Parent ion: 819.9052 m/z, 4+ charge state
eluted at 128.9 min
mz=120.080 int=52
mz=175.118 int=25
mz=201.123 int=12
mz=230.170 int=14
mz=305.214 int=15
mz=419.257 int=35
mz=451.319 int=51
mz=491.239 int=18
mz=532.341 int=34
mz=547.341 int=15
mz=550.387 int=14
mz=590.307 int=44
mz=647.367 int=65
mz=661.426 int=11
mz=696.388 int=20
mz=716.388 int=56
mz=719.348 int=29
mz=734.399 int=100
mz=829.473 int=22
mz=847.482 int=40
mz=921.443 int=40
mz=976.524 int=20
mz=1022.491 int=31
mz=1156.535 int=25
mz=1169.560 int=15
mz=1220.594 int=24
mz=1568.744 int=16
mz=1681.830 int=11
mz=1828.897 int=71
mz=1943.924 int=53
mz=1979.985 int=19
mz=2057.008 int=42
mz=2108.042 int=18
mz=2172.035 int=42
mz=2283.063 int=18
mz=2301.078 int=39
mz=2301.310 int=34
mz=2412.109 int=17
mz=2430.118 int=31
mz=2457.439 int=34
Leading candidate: [TMTpro]-NLDSLEEDLDFLRDQFTTTEVNMAR (prob. 0.99)
Mass error: -0.7 ppm
Matched intensity: 83%
Backbone bonds with an ion: 20 of 24
Taxon: Mus musculus
Measured neutral mass: 3275.592 Da
Fragment matches:
mz=120.080 int=52 imm(F)
mz=175.118 int=25 y1
mz=201.123 int=12 int SL
mz=230.170 int=14 ?
mz=305.214 int=15 cleaved tag
mz=419.257 int=35 b1
mz=451.319 int=51 ?
mz=491.239 int=18 y4
mz=532.341 int=34 b2
mz=547.341 int=15 ?
mz=550.387 int=14 ?
mz=590.307 int=44 y5
mz=647.367 int=65 b3
mz=661.426 int=11 ?
mz=696.388 int=20 ?
mz=716.388 int=56 b4-H2O
mz=719.348 int=29 y6
mz=734.399 int=100 b4
mz=829.473 int=22 b5-H2O
mz=847.482 int=40 b5
mz=921.443 int=40 y8
mz=976.524 int=20 b6
mz=1022.491 int=31 y9
mz=1156.535 int=25 ?
mz=1169.560 int=15 y10
mz=1220.594 int=24 b8
mz=1568.744 int=16 y13
mz=1681.830 int=11 y14
mz=1828.897 int=71 y15
mz=1943.924 int=53 y16
mz=1979.985 int=19 b14
mz=2057.008 int=42 y17
mz=2108.042 int=18 b15
mz=2172.035 int=42 y18
mz=2283.063 int=18 y19-H2O
mz=2301.078 int=39 y19
mz=2301.310 int=34 ?
mz=2412.109 int=17 y20-H2O
mz=2430.118 int=31 y20
mz=2457.439 int=34 ?

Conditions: The sample comes from Mus musculus. Sample details: material: chondrocytes; extract: total protein (unenriched); fraction: 09. Enzyme: trypsin. MS instrument: Orbitrap Fusion Lumos.